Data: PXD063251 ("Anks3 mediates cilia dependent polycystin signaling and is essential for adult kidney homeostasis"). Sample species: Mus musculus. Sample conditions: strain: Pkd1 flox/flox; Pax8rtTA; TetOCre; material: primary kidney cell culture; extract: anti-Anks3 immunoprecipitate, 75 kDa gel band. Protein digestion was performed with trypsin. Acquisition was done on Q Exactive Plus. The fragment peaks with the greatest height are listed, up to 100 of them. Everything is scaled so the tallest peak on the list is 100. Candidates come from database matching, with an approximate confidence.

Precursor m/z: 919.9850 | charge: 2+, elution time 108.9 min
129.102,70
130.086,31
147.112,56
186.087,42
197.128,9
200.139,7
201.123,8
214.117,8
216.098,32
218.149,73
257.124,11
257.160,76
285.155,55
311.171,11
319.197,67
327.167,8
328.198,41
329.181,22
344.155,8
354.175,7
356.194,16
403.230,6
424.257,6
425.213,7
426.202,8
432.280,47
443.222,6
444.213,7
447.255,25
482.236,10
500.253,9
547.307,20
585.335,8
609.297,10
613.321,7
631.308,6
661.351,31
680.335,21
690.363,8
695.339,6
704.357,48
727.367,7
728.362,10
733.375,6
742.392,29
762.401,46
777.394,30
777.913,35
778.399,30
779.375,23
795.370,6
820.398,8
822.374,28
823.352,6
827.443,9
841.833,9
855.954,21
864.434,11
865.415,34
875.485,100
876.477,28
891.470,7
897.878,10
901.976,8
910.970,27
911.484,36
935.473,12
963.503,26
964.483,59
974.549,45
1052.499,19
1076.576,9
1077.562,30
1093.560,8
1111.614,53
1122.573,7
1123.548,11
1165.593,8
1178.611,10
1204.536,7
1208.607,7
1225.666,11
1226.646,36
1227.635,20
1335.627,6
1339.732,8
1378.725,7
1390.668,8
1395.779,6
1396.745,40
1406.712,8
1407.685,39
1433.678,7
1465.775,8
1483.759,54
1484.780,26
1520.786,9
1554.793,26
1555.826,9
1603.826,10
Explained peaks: 147.112 is y1 +K | 218.149 is y2 +A | 319.197 is y3 +T | 432.280 is y4 +L | 547.307 is y5 +D | 661.351 is y6 +N | 762.401 is y7 +T | 875.485 is y8 +L | 974.549 is y9 +V | 1111.614 is y10 +H | 1226.646 is y11 +N[Deamidated] | 1339.732 is y12 +L | 1396.745 is y13 +G | 1483.759 is y14 +S | 742.392 is y14^2 | 1554.793 is y15 +A | 777.913 is y15^2 | 827.443 is y16^2 +V | 855.954 is y17^2 +G | 186.087 is b3 +AGG | 285.155 is b4 +V | 356.194 is b5 +A | 443.222 is b6 +S | 500.253 is b7 +G | 613.321 is b8 +L | 728.362 is b9 +N[Deamidated] | 865.415 is b10 +H | 964.483 is b11 +V | 1077.562 is b12 +L | 1178.611 is b13 +T | 1407.685 is b15 +ND | 704.357 is b15^2 | 1520.786 is b16 +L | 129.102 is y1-H2O | 130.086 is y1-NH3 | 200.139 is y2-H2O | 201.123 is y2-NH3 | 1208.607 is y11-H2O | 1378.725 is y13-H2O | 690.363 is y13-NH3^2 | 1465.775 is y14-H2O | 733.375 is y14-H2O^2 | 425.213 is b6-H2O | 482.236 is b7-H2O | 1390.668 is b15-NH3 | 695.339 is b15-H2O^2 | 1603.826 is b17-H2O | 257.160 is a4 | 328.198 is a5 | 585.335 is a8 | 910.970 is precursor-H2O^2 | 911.484 is precursor-NH3^2 | 214.117 is int GGV | 216.098 is int TN | 311.171 is int LTN-H2O | 329.181 is int LTN
Ranked matches:
#1 AGGVASGLN[Deamidated]HVLTNDLTAK: 0.99
PTMs: deamidation on N9 | Elemental formula: C78H131N23O28 | Calculated mass: 1837.9534 Da | Bond coverage: 17 of 18 | Protein's organism: Mus musculus